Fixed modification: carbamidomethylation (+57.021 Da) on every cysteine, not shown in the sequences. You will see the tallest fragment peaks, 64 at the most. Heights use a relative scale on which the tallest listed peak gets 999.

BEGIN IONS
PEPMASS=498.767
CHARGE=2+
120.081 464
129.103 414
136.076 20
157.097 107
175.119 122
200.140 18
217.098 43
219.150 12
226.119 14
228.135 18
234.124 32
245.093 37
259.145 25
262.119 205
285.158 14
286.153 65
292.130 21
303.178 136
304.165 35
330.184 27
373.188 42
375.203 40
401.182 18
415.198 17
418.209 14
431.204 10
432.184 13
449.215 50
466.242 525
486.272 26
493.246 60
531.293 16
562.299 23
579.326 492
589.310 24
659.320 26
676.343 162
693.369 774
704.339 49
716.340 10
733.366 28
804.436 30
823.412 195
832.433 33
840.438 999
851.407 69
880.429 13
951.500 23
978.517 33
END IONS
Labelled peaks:
mz,ion
120.081,Imm-F
129.103,a2
136.076,Imm-Y
157.097,b2
175.119,y1
200.140,internal NL-CO
228.135,internal NL
234.124,internal FN-CO
262.119,internal FN
286.153,b3-H2O
292.130,internal YQ
303.178,y2
304.165,b3
375.203,internal FNL
401.182,b4-NH3
418.209,b4
449.215,y3-NH3
466.242,y3
531.293,b5
562.299,y4-NH3
579.326,y4
676.343,b6-H2O
693.369,y5
823.412,y6-NH3
840.438,y6
First choice: GVFNLYQR
Chance of being right: 0.99
Next best: n/a
Molecular formula: C46H69N13O12
Backbone bonds with an ion: 6 of 7
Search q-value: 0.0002
Neutral mass: 995.519 Da

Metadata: The study covers Spodoptera frugiperda and Trichoplusia ni. The sample: strain: High Five; material: cells; extract: tryptic peptides, high pH reversed-phase prefractionated; method: MaxQuant Andromeda peak list, HCD FTMS. The protease here was trypsin. Where isotope peaks gave a fragment's charge, it was converted to its singly charged m/z.